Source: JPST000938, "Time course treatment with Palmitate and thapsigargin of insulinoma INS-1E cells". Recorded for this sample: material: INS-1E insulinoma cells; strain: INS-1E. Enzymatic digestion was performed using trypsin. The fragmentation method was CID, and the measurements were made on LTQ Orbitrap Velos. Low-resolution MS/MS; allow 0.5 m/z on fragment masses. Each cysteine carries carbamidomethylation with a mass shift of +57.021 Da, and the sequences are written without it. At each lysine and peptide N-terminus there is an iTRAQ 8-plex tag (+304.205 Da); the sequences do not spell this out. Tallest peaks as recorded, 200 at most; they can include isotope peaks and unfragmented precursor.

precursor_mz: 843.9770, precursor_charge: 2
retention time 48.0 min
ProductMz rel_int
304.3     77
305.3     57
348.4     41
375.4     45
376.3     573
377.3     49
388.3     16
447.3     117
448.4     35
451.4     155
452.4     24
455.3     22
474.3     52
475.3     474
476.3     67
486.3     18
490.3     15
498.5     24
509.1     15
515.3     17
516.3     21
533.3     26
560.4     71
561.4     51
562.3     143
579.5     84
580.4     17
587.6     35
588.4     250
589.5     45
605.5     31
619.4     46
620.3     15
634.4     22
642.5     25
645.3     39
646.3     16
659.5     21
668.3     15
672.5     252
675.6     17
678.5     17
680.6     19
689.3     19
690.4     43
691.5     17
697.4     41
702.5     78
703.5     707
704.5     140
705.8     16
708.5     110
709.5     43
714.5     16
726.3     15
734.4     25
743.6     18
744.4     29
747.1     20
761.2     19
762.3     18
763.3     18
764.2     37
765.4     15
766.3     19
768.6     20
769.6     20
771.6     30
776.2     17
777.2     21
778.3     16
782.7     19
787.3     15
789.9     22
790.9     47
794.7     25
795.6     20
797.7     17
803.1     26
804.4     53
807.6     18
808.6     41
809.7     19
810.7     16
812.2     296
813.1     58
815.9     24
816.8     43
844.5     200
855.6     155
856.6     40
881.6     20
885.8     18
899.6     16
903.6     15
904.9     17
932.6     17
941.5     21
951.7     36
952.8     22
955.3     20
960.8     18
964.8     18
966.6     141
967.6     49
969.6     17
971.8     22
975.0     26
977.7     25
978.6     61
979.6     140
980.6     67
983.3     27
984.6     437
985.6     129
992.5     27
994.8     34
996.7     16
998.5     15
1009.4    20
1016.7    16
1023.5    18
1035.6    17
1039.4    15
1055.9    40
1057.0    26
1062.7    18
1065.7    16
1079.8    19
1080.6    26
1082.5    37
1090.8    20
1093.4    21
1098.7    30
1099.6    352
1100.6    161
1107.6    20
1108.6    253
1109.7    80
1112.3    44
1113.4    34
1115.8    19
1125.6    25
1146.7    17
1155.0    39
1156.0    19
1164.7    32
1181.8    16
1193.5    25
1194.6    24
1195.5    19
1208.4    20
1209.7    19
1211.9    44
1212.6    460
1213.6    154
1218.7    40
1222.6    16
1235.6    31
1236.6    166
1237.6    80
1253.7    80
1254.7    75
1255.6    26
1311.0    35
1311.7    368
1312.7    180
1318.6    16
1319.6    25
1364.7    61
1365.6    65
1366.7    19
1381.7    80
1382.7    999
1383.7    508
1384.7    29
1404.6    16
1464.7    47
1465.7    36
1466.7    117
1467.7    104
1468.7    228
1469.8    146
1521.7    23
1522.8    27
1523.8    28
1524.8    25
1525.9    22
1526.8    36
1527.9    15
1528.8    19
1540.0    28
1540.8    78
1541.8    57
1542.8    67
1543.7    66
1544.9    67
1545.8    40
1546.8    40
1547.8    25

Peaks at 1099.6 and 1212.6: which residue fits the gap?
That is a gap of 113.0, so it matches leucine or isoleucine (L/I) (residue mass 113.1).

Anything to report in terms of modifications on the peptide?
No, nothing to report.

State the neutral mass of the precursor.
1685.939 Da = 2 × (m/z − 1.00728).

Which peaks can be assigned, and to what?
y1 at 451.4; y2 at 579.5; y3 at 708.5; y4 at 855.6; y5 at 984.6; y6 at 1099.6; y7 at 1212.6; y8 at 1311.7; b1 at 376.3; b2 at 475.3; b3 at 588.4; b4 at 703.5; b6 at 979.6; b7 at 1108.6; b8 at 1236.6; y2-NH3 at 562.3; y5-H2O at 966.6; b8-H2O at 1218.7; a2 at 447.3; a3 at 560.4; b1 M+1 at 377.3; y1 M+1 at 452.4; b2 M+1 at 476.3; y2 M+1 at 580.4; b3 M+1 at 589.5; b4 M+1 at 704.5; y3 M+1 at 709.5; y4 M+1 at 856.6; b6 M+1 at 980.6; y5 M+1 at 985.6; y6 M+1 at 1100.6; b7 M+1 at 1109.7; y7 M+1 at 1213.6; b8 M+1 at 1237.6; y8 M+1 at 1312.7

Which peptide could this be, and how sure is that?
#1 AVIDEFEQK 99%

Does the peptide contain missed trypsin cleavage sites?
None.

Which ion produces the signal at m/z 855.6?
Assignment for m/z 855.6: y4, i.e. the last 4 residues (FEQK), charge 1+.

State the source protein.
Condensin complex subunit 1 (Ncapd2, A6ILS7, Rattus norvegicus), residues 1269 to 1277.